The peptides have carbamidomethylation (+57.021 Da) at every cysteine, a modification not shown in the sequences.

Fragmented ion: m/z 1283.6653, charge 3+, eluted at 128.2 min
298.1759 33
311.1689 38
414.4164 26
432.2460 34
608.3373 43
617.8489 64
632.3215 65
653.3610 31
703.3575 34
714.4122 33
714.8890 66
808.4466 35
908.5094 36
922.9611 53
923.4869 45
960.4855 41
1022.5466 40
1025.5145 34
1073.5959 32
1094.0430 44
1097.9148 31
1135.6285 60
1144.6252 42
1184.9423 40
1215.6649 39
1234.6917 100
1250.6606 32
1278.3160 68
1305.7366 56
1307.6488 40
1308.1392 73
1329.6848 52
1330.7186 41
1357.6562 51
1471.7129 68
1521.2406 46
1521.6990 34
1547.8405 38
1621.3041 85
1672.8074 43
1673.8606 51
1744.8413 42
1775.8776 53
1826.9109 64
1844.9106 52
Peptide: VPTPNVSLVDLVAELN(deam)QDVTAEDVNAALKEAAEGDLK
Assignment confidence: medium, 80%
Not ruled out: VPTPNVSLVDLVAELNQ(deam)DVTAEDVNAALKEAAEGDLK (very low, 15%)
The peaks do not settle the modification site.
From protein: Glyceraldehyde-3-phosphate dehydrogenase (BATR1942_14955, A0ABM5M1G9)
Protein positions: 234-270
Protein's organism: Bacillus atrophaeus
Measured neutral mass: 3847.974 Da
Peaks accounted for, assuming the first: 1234.6917 b12 | 1621.3041 y31++ | 1308.1392 y25++ | 1471.7129 y28++ | 714.8890 y14++ | 632.3215 y6 | 1826.9109 y35++ | 1135.6285 b11 | 1305.7366 b13 | 922.9611 y18++ | 1329.6848 y13 | 1844.9106 y18 | 1357.6562 y26++ | 1521.2406 y29++ | 1094.0430 y21++ | 1672.8074 y16 | 608.3373 b6 | 1144.6252 y11 | 960.4855 y9 | 1022.5466 b10 | 1215.6649 y12 | 311.1689 int PNV | 1547.8405 b15 | 808.4466 b8 | 432.2460 y4 | 703.3575 y7 | 298.1759 b3 | 1073.5959 y10

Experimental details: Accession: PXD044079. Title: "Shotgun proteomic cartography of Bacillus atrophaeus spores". Organism: Bacillus atrophaeus ATCC 9372. Recorded for this sample: strain: ATCC 9372; material: spores; extract: SDS-PAGE single band, trypsin digest. The sample was digested using trypsin. Measurements were performed with Q Exactive HF as the instrument.